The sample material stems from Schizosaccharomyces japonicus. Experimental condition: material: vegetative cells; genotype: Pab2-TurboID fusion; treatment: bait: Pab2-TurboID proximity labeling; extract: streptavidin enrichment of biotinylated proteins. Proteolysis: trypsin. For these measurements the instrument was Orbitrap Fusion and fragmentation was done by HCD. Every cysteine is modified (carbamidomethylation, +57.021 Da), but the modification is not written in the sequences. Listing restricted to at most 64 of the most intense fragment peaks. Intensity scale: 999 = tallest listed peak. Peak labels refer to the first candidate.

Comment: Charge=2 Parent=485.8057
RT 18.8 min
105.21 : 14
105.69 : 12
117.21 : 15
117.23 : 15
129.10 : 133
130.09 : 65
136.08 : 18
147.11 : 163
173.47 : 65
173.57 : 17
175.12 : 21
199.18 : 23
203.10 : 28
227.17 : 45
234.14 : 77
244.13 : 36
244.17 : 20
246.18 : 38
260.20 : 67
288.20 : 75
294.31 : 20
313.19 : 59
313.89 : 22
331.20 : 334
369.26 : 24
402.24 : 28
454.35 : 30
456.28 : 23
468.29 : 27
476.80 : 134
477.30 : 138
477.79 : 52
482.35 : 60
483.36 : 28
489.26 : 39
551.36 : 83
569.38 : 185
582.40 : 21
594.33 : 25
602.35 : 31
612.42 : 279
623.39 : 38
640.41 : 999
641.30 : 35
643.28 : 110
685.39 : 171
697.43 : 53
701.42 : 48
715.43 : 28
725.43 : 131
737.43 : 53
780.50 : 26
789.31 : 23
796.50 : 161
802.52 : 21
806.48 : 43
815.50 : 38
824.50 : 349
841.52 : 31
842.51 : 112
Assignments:
y1: 147.11
y2: 234.14
y3: 331.20
y4: 402.24
y5: 489.26
y6: 602.35
y7: 715.43
b3: 369.26
b4: 482.35
b5: 569.38
b6: 640.41
b8: 824.50
y1-H2O: 129.10
y1-NH3: 130.09
y3-H2O: 313.19
b5-H2O: 551.36
b6-NH3: 623.39
b8-H2O: 806.48
a4: 454.35
a6: 612.42
a8: 796.50
prec-H2O++: 476.80
II-CO internal: 199.18
II internal: 227.17
prec-H2O++ 13C: 477.30
Proposed peptide: RVIISAPSK, high, 99%
PTMs: none; Calculated mass: 969.5971 Da; Error: -0.3 ppm; Intensity explained: 70%; Backbone bonds with an ion: 7 of 8; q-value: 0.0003; Residues the ladder does not order: R1-V2